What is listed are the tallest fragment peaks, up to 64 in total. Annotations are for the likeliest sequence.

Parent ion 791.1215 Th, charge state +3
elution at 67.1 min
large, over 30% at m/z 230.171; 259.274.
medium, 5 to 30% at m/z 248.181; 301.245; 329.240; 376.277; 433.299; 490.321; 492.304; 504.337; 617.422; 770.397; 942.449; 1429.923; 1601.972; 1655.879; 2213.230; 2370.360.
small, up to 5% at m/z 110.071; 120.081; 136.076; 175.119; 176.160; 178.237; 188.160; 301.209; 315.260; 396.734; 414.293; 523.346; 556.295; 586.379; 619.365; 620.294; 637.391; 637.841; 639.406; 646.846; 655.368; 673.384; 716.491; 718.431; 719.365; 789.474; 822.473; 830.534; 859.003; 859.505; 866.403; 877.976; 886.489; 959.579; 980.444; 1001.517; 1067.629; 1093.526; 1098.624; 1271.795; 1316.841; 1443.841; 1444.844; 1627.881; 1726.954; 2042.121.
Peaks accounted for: tag ion = 230.17; b4 = 770.40; b1 = 329.24; b10 = 1655.88; y11 = 1601.97; y1 = 376.28; y9 = 1429.92; a1 = 301.25; b2 = 492.30; y4 = 617.42; y3 = 504.34; y2 = 433.30; b6 = 942.45; b3 = 655.37; imm. Y = 136.08; y12^2 13C = 859.51; a10 = 1627.88; y7 = 959.58; int DIK[+229.1629] = 586.38; y8 = 1316.84; b11^2 = 877.98; y6 = 830.53; y12^2 = 859.00; y5 = 716.49
Candidate: [+229.1629]-VYYN[+0.9840]GDIK[+229.1629]ENVLAGK[+229.1629] 0.99
Calculated mass: 2370.3403 Da
Precursor error: +1.0 ppm
Share of listed intensity explained: 41%
Bonds covered: 13 of 14
Protein: Ketol-acid reductoisomerase (NADP(+)) (ilvC, P37253)
Position in protein: 4-18
Precursor neutral mass: 2370.343 Da
Residues the ladder does not order: G5-D6

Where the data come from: Sample source (organism): Bacillus subtilis PY79. The sample: strain: PY79; material: mature spores; extract: high pH reversed-phase peptide fraction; fraction: 5. The enzyme used for digestion was trypsin. The instrument in this experiment was Orbitrap Fusion.